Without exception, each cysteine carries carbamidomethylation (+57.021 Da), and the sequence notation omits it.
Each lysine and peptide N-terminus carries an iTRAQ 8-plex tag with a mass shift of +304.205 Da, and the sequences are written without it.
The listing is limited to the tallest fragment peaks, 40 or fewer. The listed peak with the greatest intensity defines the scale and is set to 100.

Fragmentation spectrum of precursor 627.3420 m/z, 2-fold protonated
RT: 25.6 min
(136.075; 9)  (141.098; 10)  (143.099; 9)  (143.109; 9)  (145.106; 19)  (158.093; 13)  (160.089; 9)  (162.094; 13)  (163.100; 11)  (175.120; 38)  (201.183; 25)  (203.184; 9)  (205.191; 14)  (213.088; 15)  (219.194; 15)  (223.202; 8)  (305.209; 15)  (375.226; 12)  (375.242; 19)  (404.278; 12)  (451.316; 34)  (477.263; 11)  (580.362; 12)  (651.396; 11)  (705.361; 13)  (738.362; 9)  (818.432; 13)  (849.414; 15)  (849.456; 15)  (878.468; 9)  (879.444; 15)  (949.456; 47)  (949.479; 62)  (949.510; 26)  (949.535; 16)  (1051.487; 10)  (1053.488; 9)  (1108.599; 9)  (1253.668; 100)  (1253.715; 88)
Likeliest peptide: MLNTDLSR (fairly high)
Chemical formula: C45[13C]7H92N15[15N]O17S; Mass error: -4.6 ppm; Share of listed intensity explained: 14%; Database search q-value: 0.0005; Species: Felis catus; Order not fixed by the main ion series: N3-D5, L6-S7
Matched peaks: 175.120: y1 +R, 375.242: y3 +LS, 705.361: y6 +NTD, 818.432: y7 +L, 879.444: b5, 158.093: y1-NH3

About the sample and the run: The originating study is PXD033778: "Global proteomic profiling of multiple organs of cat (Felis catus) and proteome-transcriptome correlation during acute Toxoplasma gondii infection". The sample was sourced from Felis catus. Recorded for this sample: time: 7 days post-infection. Proteolysis: trypsin. Instrument: TripleTOF 5600.